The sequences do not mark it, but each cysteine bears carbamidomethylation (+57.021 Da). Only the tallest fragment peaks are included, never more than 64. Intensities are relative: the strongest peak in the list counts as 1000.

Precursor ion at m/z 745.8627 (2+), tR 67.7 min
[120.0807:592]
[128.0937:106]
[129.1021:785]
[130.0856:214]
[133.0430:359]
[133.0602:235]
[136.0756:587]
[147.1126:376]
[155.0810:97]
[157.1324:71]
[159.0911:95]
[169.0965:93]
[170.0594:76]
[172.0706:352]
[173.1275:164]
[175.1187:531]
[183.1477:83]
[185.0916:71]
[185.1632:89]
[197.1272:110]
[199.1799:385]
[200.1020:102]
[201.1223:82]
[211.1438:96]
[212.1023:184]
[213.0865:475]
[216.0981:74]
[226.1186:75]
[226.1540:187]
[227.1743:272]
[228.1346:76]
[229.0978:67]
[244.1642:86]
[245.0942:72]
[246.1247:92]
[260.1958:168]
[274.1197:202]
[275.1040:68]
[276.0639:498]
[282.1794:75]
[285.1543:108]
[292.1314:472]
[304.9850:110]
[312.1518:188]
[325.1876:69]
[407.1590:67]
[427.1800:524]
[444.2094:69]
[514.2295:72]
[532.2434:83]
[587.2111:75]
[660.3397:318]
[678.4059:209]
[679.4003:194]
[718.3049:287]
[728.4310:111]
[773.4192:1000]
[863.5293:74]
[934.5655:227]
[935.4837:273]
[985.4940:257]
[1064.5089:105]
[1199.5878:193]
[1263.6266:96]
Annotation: 133.0430 = Imm-C(cam), 226.1540 = b2, 274.1197 = y2-H2O, 292.1314 = y2, 312.1518 = internal PDV, 407.1590 = y3, 427.1800 = internal PDVD, 532.2434 = internal PTTTM, 587.2111 = internal PDVDC, 660.3397 = b6, 718.3049 = y6, 773.4192 = b7, 985.4940 = b9, 1199.5878 = b11
Candidate peptides:
1) KPTTTMIPDVDCL [99%]
Elemental formula: C63H107N15O22S2
Mass error: -3.2 ppm
Bond coverage: 6 of 12
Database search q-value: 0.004
Protein's organism: Mus musculus
Termini: one end was not made by the enzyme
Order taken from the database: K1-P2, T3-M6, P8-D9, C12-L13

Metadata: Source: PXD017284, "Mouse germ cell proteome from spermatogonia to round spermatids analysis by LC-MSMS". The sample was taken from Mus musculus. Experimental condition: material: male germ cells; fraction: fraction 5. Digestion protease: trypsin. Spectra were recorded on Q Exactive HF using HCD fragmentation.